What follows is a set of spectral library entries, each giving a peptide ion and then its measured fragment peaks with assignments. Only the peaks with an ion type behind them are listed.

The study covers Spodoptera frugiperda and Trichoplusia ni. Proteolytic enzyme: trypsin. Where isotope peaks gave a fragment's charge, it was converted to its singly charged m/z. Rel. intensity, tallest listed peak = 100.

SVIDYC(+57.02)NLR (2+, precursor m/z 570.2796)
136.076:3 = immonium Y
159.113:57 = a(2)
175.120:3 = y(1)
187.108:25 = b(2)
200.139:6 = NL-28 internal
201.124:2 = ID-28 internal
228.134:2 = NL internal
229.119:5 = ID internal
288.204:2 = y(2)
402.245:2 = y(3)
415.223:2 = b(4)
562.277:16 = y(4)
725.340:51 = y(5)
840.367:100 = y(6)
953.451:87 = y(7)
Match confidence: 0.99

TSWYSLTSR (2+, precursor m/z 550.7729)
136.076:15 = immonium Y
159.092:53 = immonium W
161.092:9 = a(2)
175.119:5 = y(1)
189.087:5 = b(2)
357.157:9 = b(3)-18
448.220:8 = y(7)-17^2
476.285:10 = y(4)
563.317:73 = y(5)
726.379:100 = y(6)
912.461:59 = y(7)
Match confidence: 0.99

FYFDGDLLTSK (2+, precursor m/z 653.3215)
120.081:46 = immonium F
129.102:2 = y(1)-18
136.076:44 = immonium Y
147.113:3 = y(1)
234.144:5 = y(2)
263.103:3 = FD internal
283.144:100 = a(2)
286.141:3 = GDL internal
288.083:3 = DGD internal
311.140:20 = b(2)
317.182:1 = y(3)-18
335.193:19 = y(3)
401.168:4 = DGDL internal
435.150:5 = FDGD internal
448.277:11 = y(4)
561.361:11 = y(5)
676.390:3 = y(6)
733.409:23 = y(7)
830.425:2 = y(8)-18
848.437:40 = y(8)
977.494:8 = y(9)-18
995.505:92 = y(9)
1158.566:15 = y(10)
Match confidence: 0.99

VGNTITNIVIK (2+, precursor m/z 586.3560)
129.102:11 = a(2)
130.086:6 = y(1)-17
147.113:26 = y(1)
157.097:16 = b(2)
172.071:3 = GN internal
185.164:4 = IV-28 internal
187.144:26 = TI-28 internal
188.103:6 = NT-28 internal
198.087:4 = NT-18 internal
213.159:4 = IV internal
215.139:6 = TI internal
216.098:12 = NT internal
255.108:4 = GNT-18 internal
260.197:13 = y(2)
271.141:17 = b(3)
273.117:4 = GNT internal
311.172:4 = NTI-18 internal
329.183:15 = NTI internal
354.176:13 = b(4)-18
359.266:15 = y(3)
372.187:8 = b(4)
428.252:19 = TNIV internal
442.280:13 = y(8)-18^2
467.263:7 = b(5)-18
687.441:100 = y(6)
795.441:7 = b(8)-18
800.525:64 = y(7)
901.580:44 = y(8)
997.596:21 = y(9)-18
1015.614:7 = y(9)
1054.622:12 = y(10)-18
1055.610:13 = y(10)-17
1072.640:55 = y(10)
Match confidence: 0.99

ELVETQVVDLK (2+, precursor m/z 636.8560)
129.102:8 = y(1)-18
147.113:9 = y(1)
201.123:10 = VE-28 internal
215.139:66 = a(2)
225.125:6 = b(2)-18
229.120:24 = VE internal
243.134:44 = b(2)
260.197:23 = y(2)
324.193:12 = b(3)-18
342.201:7 = b(3)
375.222:14 = y(3)
474.293:11 = y(4)
802.467:58 = y(7)
931.506:100 = y(8)
1030.579:46 = y(9)
Match confidence: 0.99

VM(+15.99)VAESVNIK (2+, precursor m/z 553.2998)
129.102:46 = y(1)-18
130.086:23 = y(1)-17
147.113:40 = y(1)
183.113:30 = b(2)-64
219.116:28 = a(2)
247.111:100 = b(2)
260.197:13 = y(2)
282.181:7 = b(3)-64
301.150:12 = SVN internal
318.149:9 = M(+15.99)VA internal
346.179:16 = b(3)
357.214:15 = y(3)-17
374.240:34 = y(3)
387.188:7 = VAES internal
473.308:9 = y(4)
560.340:24 = y(5)
689.383:21 = y(6)
760.420:54 = y(7)
859.488:51 = y(8)
942.528:15 = y(9)-64
Match confidence: 0.99